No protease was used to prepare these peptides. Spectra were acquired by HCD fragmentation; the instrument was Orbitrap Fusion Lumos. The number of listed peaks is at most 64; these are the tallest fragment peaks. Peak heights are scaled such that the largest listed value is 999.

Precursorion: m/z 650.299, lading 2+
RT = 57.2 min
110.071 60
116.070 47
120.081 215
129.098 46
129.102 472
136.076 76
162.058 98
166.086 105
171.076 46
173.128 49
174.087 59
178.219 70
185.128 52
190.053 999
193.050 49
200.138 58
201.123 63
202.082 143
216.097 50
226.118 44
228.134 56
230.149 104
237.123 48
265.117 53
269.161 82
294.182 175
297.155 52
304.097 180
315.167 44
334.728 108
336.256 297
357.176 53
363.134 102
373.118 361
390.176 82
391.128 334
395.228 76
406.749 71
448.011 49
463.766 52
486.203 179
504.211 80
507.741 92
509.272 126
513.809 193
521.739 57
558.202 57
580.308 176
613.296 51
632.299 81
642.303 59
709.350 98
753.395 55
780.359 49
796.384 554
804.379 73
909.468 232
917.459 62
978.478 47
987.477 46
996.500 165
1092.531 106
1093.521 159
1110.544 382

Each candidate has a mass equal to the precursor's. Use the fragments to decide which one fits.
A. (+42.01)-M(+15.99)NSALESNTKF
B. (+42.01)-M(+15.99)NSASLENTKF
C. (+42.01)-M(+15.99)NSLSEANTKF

C fits best. For the b and y ions, the match counts are 10 for A, 10 for B and 14 for C.

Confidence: 99%
Fragment annotation:
  120.081 immonium F
  162.058 a1
  166.086 y1
  173.128 internal SL-CO
  174.087 internal NS-CO
  190.053 b1
  201.123 internal SL
  202.082 internal NS
  216.097 internal NT
  230.149 internal TK
  294.182 y2
  297.155 internal NSL-H2O
  304.097 b2
  315.167 internal NSL
  363.134 a3
  373.118 b3-H2O
  391.128 b3
  395.228 y3
  486.203 b4-H2O
  504.211 b4
  509.272 y4
  580.308 y5
  709.350 y6
  796.384 y7
  909.468 y8
  996.500 y9
  1092.531 y10-H2O
  1093.521 y10-NH3
  1110.544 y10